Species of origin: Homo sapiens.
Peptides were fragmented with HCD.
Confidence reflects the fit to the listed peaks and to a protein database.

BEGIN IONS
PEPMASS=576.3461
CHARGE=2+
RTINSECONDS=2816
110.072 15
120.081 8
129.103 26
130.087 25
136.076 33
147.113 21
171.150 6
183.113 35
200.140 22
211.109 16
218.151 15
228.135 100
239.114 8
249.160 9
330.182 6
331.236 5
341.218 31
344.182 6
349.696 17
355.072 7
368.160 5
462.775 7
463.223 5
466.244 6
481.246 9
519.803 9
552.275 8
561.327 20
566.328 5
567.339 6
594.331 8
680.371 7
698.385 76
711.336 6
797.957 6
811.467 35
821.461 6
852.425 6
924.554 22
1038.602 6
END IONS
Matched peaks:
147.113: y1 +K
218.151: y2 +A
331.236: y3 +L
561.327: y5 +TE
698.385: y6 +H
349.696: y6^2
811.467: y7 +L
924.554: y8 +L
462.775: y8^2
1038.602: y9 +N
519.803: y9^2
228.135: b2 +LN
341.218: b3 +L
821.461: b7
129.103: y1-18
130.087: y1-17
680.371: y6-18
211.109: b2-17
200.140: a2
567.339: prec-18^2
239.114: int HT
344.182: int TEL
368.160: int HTE
481.246: int LHTE
110.072: imm H
Peptide: LNLLHTELAK
Confidence: confident
Chemical formula: C52H90N14O15; Calculated mass: 1150.6710 Da; Precursor mass error: +5.8 ppm; Backbone bonds with an ion: 8 of 9; Measured neutral mass: 1150.678 Da; Stretches of unproven order: T6-E7